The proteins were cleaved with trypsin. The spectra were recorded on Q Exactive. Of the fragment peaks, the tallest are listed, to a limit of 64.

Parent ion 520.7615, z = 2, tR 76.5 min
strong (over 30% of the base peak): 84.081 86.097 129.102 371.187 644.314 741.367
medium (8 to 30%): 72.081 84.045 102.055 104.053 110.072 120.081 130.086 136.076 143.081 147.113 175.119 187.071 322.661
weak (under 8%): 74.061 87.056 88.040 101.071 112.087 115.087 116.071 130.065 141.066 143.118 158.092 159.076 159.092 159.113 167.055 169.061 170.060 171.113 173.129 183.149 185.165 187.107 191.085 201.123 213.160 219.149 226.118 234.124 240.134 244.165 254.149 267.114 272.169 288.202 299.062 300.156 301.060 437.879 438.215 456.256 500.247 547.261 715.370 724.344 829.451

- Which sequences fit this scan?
  1. EGLPPGWER - almost certain, 99%

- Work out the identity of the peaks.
  371.19 [y6++]; 86.10 [Imm-L/I]; 644.31 [y5]; 741.37 [y6]; 187.07 [b2]; 322.66 [y5++]; 175.12 [y1]; 102.06 [a1]; 84.05 [Imm-E-H2O]; 547.26 [y4]; 169.06 [b2-H2O]; 159.09 [Imm-W]; 300.16 [b3]; 143.12 [int(GL-CO)]; 438.22 [int(PPGW)]; 158.09 [y1-NH3]; 159.08 [a2]; 171.11 [int(GL)]; 112.09 [Imm-R-NH3]; 724.34 [y6-NH3]

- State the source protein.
  Protein salvador homolog 1 (SAV1, Q9H4B6, Homo sapiens), residues 234 to 242 (not unique: other genes encoding it, 1).

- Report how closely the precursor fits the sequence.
  Theoretical m/z 520.7616; mass error -0.2 ppm.

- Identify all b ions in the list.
  b2 and b3.